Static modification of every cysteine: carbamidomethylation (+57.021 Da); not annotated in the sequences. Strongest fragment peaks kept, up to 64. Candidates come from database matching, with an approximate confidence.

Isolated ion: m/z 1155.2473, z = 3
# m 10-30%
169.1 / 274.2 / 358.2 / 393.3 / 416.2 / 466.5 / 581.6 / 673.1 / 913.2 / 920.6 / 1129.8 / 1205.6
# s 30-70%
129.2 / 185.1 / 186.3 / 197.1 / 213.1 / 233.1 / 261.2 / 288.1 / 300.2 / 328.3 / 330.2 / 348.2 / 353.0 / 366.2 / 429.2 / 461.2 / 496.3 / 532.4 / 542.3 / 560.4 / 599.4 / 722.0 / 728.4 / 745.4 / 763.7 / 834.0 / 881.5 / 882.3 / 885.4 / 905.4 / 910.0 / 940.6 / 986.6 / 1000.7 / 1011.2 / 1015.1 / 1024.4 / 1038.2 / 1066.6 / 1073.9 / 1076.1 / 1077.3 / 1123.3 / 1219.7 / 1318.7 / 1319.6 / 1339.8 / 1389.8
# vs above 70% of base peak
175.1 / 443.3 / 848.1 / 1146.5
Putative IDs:
1) VGNRPVYLSIDIDVLDPAHAPGTGTPEAGGMTSR - 90%
Modifications: none; Molecular formula: C149H239N43O50S; Error: -0.0 ppm; Explained intensity: 23%; Bonds covered: 8 of 33; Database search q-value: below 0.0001; Species: Mycolicibacterium smegmatis; Residues the ladder does not order: V1-Y7, L8-S9, I10-D13, V14-D16, P17-H19, P21-T25, P26-S33
Matched peaks:
175.1 → y1
848.1 → y18(2+)
1318.7 → y14
1073.9 → b20(2+)
129.2 → a2
1319.6 → y14 iso1
905.4 → y9
1038.2 → b19(2+)
722.0 → b13(2+)
1389.8 → y15
1339.8 → y27(2+)
986.6 → b9

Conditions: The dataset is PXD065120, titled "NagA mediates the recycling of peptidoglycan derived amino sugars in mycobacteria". The material is from Mycolicibacterium smegmatis. Sample details: material: whole cells; medium: Middlebrook 7H9; time: mid-exponential phase (OD600 0.8); genotype: wild type. Proteins were proteolysed with trypsin. Instrument used: Orbitrap Fusion. Low-resolution MS/MS; allow 0.5 m/z on fragment masses.